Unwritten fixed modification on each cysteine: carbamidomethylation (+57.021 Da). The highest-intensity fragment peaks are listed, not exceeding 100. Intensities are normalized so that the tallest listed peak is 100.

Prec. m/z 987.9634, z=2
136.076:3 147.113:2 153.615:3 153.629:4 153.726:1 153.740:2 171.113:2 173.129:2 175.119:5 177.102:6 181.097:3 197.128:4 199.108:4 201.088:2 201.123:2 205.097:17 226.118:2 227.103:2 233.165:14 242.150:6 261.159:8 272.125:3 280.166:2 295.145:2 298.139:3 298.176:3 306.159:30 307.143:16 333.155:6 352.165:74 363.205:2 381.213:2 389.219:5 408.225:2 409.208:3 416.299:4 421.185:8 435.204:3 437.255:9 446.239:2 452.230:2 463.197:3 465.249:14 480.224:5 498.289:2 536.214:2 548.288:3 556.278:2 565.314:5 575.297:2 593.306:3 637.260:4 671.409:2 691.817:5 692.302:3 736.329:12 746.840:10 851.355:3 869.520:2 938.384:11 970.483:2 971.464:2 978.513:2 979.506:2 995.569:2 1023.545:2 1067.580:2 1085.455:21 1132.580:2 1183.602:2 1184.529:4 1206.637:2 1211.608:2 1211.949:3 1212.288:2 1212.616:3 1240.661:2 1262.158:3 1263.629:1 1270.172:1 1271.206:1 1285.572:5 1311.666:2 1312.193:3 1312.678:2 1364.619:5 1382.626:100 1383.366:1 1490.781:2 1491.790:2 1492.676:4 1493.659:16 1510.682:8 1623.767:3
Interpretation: GFFIQPTVFSDVTDDMR (0.99)
PTMs: none; Molecular formula: C89H131N21O28S; Precursor error: -3.6 ppm; Explained intensity: 76%; Cleavages seen: 15 of 16; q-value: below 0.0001; Neutral mass: 1973.912 Da
Labelled peaks: y1 +R at 175.119 | y2 +M at 306.159 | y3 +D at 421.185 | y4 +D at 536.214 | y5 +T at 637.260 | y6 +V at 736.329 | y7 +D at 851.355 | y8 +S at 938.384 | y9 +F at 1085.455 | y10 +V at 1184.529 | y11 +T at 1285.572 | y12 +P at 1382.626 | y12++ at 691.817 | y13 +Q at 1510.682 | y14 +I at 1623.767 | b2 +GF at 205.097 | b3 +F at 352.165 | b4 +I at 465.249 | b5 +Q at 593.306 | y12-H2O at 1364.619 | y13-H2O at 1492.676 | y13-NH3 at 1493.659 | y13-H2O++ at 746.840 | b5-H2O at 575.297 | a2 at 177.102 | a4 at 437.255 | a5 at 565.314 | internal PT-CO at 171.113 | internal TV-CO at 173.129 | internal PT-H2O at 181.097 | internal PT at 199.108 | internal TV at 201.123 | internal QP at 226.118 | internal FI-CO at 233.165 | internal IQ at 242.150 | internal FI at 261.159 | internal PTV-H2O at 280.166 | internal FF at 295.145 | internal PTV at 298.176 | internal FIQ at 389.219 | internal FFI at 408.225

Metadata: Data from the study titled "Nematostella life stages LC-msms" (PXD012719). Taxonomy: Nematostella vectensis. Proteins were cut into peptides with trypsin. Acquisition: HCD on Q Exactive.